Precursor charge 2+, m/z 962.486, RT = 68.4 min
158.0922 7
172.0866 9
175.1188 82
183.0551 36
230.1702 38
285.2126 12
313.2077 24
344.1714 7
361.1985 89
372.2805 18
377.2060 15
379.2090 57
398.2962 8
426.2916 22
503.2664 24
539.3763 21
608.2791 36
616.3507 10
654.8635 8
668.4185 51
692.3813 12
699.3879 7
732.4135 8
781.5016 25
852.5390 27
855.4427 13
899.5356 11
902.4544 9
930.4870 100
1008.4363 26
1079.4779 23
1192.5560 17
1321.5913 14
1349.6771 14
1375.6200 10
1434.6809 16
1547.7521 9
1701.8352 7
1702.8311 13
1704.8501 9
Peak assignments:
| m/z | ion |
|---|---|
| 175.1188 | y1 |
| 379.2090 | y3 |
| 608.2791 | y5 |
| 1008.4363 | y9 |
| 1079.4779 | y10 |
| 1192.5560 | y11 |
| 1321.5913 | y12 |
| 1434.6809 | y13 |
| 1547.7521 | y14 |
| 377.2060 | b1 |
| 732.4135 | b4 |
| 158.0922 | y1-NH3 |
| 361.1985 | y3-H2O |
| 426.2916 | b2-CH4SO |
| 539.3763 | b3-CH4SO |
| 668.4185 | b4-CH4SO |
| 781.5016 | b5-CH4SO |
| 852.5390 | b6-CH4SO |
| 930.4870 | precursor-CH4SO++ |
| 230.1702 | cleaved tag |
Assignment: [TMT6plex]-M[Oxidation]ILEIAPTSDNDFGR
Estimated probability: 99%
Calculated mass: 1922.9611 Da
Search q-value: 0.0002
Order not fixed by the main ion series: P7-D10, N11-D12, F13-G14

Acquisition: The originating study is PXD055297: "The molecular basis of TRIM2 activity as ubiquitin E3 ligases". Organisms in this study: Homo sapiens and Mus musculus. Conditions of this sample: method: TMT isobaric labelling, high pH reversed-phase fractionation, nanoLC-MS/MS DDA; fraction: fraction 10. Protease: trypsin. The data were collected using HCD fragmentation.